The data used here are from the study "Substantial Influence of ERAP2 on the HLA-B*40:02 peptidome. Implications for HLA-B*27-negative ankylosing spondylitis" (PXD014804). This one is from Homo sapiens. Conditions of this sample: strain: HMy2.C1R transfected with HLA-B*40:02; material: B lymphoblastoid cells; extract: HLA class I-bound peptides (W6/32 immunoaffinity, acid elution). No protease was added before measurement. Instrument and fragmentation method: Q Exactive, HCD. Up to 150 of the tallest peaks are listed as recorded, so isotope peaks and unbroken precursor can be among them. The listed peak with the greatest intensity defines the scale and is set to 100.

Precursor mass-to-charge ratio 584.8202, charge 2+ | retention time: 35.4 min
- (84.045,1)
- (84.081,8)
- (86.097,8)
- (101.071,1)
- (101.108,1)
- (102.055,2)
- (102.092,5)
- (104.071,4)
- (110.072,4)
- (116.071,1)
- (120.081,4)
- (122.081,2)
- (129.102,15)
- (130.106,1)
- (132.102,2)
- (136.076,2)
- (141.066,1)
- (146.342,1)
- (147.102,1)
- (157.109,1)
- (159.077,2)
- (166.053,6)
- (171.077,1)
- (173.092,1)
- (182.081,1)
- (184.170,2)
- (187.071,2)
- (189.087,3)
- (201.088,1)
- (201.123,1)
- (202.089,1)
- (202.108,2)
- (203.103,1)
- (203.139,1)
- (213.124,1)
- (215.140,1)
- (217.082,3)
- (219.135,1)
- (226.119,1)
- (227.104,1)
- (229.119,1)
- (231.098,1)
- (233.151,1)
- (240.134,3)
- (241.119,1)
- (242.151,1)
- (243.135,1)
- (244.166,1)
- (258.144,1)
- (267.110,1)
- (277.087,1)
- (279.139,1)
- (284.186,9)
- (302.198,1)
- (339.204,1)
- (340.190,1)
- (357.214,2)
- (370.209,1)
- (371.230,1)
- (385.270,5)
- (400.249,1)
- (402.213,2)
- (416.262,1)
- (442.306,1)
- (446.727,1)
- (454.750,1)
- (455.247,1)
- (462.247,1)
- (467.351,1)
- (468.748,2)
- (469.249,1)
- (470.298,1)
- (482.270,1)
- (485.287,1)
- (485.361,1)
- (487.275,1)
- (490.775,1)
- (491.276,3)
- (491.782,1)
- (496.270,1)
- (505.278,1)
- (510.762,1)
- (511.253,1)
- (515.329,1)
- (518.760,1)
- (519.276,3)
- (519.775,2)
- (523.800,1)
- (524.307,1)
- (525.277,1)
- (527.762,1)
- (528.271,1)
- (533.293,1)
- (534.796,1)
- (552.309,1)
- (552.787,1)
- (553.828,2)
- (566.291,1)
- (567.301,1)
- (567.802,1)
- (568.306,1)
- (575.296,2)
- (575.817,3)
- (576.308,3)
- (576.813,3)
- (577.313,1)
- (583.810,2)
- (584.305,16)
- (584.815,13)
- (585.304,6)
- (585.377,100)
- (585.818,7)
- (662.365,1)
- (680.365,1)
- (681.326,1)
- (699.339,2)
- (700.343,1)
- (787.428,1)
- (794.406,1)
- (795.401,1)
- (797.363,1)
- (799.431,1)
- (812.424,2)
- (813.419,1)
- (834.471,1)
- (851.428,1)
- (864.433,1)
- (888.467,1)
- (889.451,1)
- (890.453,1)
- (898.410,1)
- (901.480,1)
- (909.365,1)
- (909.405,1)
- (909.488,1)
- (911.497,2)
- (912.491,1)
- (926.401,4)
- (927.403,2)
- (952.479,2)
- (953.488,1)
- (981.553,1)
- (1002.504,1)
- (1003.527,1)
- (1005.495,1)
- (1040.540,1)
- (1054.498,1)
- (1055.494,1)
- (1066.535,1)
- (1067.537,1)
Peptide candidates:
* KEVIGGTNHTL | 99%
Modifications: none
Monoisotopic mass: 1167.6248 Da
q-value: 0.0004
Protein's organism: Homo sapiens
Residues the ladder does not order: G5-N8
Peak assignments:
84.045  E-H2O immonium
84.081  K-NH3 immonium
86.097  L/I immonium
101.108  a(1)+
102.055  E immonium
110.072  H immonium
132.102  y(1)+
215.140  y(2)-H2O+
233.151  y(2)+
240.134  b(2)-H2O+
241.119  b(2)-NH3+
258.144  b(2)+
339.204  b(3)-H2O+
340.190  b(3)-NH3+
357.214  b(3)+
370.209  y(3)+
442.306  a(4)+
468.748  b(9)++
469.249  b(9)++ isotope
470.298  b(4)+
510.762  b(10)-NH3++
519.276  b(10)++
519.775  b(10)++ isotope
575.817  precursor-H2O++
576.308  precursor-NH3++
576.813  precursor-NH3++ isotope
577.313  precursor-NH3++ 2nd isotope
681.326  y(7)-H2O+
699.339  y(7)+
700.343  y(7)+ isotope
794.406  y(8)-H2O+
795.401  y(8)-NH3+
799.431  b(8)+
812.424  y(8)+
911.497  y(9)+
1040.540  y(10)+